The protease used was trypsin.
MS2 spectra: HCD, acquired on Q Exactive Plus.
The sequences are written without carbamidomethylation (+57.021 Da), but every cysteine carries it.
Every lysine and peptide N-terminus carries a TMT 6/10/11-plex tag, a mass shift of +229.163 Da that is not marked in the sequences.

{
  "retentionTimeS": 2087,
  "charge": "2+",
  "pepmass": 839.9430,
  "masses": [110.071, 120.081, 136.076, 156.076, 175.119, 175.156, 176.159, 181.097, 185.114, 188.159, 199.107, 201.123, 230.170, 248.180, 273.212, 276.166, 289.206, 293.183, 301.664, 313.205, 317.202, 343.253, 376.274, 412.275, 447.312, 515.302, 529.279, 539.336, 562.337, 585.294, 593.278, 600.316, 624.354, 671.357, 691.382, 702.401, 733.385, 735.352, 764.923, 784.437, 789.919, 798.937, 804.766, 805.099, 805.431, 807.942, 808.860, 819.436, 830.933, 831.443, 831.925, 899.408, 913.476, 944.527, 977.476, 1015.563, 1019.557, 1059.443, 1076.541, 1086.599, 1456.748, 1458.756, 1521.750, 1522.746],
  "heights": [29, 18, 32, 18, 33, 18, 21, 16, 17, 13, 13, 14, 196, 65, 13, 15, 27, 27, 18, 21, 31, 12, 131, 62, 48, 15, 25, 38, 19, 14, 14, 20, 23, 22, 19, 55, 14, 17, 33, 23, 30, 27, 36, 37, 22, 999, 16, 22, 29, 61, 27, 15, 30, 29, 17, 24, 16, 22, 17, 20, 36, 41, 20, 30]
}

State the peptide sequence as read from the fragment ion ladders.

With m/z 839.9430 and charge 2+, the precursor has a neutral mass of 1677.871 Da.

y ions, from the C-terminus, starting at water plus a proton (19.018):
y1 376.274: +357.256 = K(+229.16)
y2 539.336: +163.062 = Y
y3 702.401: +163.065 = Y
y4 831.443: +129.042 = E
y5 944.527: +113.084 = L/I
y6 1015.563: +71.036 = A
y7 1086.599: +71.036 = A
End of the y ladder to MH+: 592.28 = a gap (residues unknown)

b-ion ladder, read starting at the N-terminus, from a single proton (1.007):
b1 317.202: +316.195 = S with the terminal +229.16
b3 593.278: +276.076 = a gap that fits E + M(+15.99) (order open)
b5 735.352: +142.074 = a mass that would fit A + A
b7 977.476: +242.124 = a gap that fits E + L/I (order open)
MH+ - H2O - last b ion: 683.39 = a gap (residues unknown)

So far the sequence reads S[276.076 Da]AALEYYK, with masses in place of the unread parts. Mass does not tell L from I, so L stands for either.

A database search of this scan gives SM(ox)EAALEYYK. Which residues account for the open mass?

Gap 276.076 -> M(ox)E (276.078)
The peptide's calculated mass is 1677.869 Da.

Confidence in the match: 0.99
Identified fragments: Y immonium 136.076, cleaved tag 230.170, a1 289.206, b1 317.202, y1 376.274, b3-CH4SO 529.279, y2 539.336, b3 593.278, b4-CH4SO 600.316, b5-CH4SO 671.357, y3 702.401, b5 735.352, b6-CH4SO 784.437, precursor-CH4SO++ 807.942, precursor-H2O++ 830.933, y4 831.443, b7-CH4SO 913.476, y5 944.527, b7 977.476, y6 1015.563, b8-CH4SO 1076.541, y7 1086.599